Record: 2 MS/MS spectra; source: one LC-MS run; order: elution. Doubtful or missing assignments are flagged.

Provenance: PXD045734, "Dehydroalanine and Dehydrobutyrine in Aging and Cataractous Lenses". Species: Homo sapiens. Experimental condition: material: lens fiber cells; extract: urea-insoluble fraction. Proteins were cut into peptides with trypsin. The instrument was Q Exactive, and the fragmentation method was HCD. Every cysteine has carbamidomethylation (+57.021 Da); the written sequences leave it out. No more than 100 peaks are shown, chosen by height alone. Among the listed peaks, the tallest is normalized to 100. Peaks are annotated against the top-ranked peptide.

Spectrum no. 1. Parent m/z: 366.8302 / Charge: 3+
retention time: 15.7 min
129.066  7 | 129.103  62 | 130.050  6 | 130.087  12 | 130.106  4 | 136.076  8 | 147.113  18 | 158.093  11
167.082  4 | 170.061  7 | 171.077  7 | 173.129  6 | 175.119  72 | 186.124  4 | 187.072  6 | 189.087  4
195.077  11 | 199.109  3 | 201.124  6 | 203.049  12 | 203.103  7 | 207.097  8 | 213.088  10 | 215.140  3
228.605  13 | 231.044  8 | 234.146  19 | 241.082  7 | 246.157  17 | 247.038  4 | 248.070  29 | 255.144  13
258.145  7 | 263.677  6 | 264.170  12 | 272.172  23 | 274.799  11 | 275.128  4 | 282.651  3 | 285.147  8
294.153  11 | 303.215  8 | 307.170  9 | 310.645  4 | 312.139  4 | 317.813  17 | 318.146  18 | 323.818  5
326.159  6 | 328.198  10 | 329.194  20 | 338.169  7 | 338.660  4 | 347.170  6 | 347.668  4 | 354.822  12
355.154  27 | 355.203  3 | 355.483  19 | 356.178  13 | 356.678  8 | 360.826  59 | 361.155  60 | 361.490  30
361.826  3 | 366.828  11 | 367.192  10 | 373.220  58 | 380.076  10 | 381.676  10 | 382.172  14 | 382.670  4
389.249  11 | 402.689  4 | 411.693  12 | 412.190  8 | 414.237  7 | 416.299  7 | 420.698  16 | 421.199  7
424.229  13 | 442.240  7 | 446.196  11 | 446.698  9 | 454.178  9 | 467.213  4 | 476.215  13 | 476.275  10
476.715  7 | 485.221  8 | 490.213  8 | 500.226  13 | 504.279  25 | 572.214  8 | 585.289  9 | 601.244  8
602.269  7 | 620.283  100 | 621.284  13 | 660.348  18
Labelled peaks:
175.12: y1
303.22: y2
416.30: y3
356.18: y5++
420.70: y6++
485.22: y7++
323.82: y7+++
158.09: y1-NH3
264.17: y4-NH3++
347.17: y5-H2O++
411.69: y6-H2O++
412.19: y6-NH3++
476.22: y7-H2O++
241.08: b2-H2O
454.18: b7-NH3++
360.83: precursor-H2O+++
361.16: precursor-NH3+++
366.83: precursor+++
356.68: y5++ isotope
361.49: precursor-NH3+++ isotope
361.83: precursor-NH3+++ 2nd isotope
421.20: y6++ isotope
476.72: y7-H2O++ isotope
Top hit: EEEEQLKR with a calcium ion in place of two protons (+37.947 Da); the site is not settled
Conf.: 0.90
Species: Homo sapiens
Precursor neutral mass: 1097.469 Da

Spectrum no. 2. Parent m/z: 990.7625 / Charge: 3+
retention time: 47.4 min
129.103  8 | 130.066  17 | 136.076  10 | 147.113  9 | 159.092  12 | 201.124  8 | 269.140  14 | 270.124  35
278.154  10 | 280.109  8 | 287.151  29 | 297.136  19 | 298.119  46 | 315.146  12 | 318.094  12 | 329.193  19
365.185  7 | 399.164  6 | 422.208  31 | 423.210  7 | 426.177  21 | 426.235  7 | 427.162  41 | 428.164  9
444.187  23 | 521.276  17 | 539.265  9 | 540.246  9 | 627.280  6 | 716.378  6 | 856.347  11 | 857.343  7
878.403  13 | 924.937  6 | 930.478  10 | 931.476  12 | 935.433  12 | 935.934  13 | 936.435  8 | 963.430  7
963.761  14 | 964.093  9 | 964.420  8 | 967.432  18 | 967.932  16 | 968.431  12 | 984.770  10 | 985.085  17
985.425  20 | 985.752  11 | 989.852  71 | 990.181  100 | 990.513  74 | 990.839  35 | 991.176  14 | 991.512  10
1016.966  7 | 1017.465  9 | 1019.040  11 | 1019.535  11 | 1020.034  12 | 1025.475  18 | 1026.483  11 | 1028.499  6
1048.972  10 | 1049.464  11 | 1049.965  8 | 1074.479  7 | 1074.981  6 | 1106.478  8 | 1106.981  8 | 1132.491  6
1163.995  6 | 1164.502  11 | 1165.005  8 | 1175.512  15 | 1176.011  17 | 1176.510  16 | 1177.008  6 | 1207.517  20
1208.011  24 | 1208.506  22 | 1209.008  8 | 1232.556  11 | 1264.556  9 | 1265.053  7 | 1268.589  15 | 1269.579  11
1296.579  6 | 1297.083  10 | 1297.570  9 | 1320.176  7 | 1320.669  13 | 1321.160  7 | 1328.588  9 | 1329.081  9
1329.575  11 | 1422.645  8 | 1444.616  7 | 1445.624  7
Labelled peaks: nothing assigned
Top hit: no reliable match
Precursor neutral mass: 2969.266 Da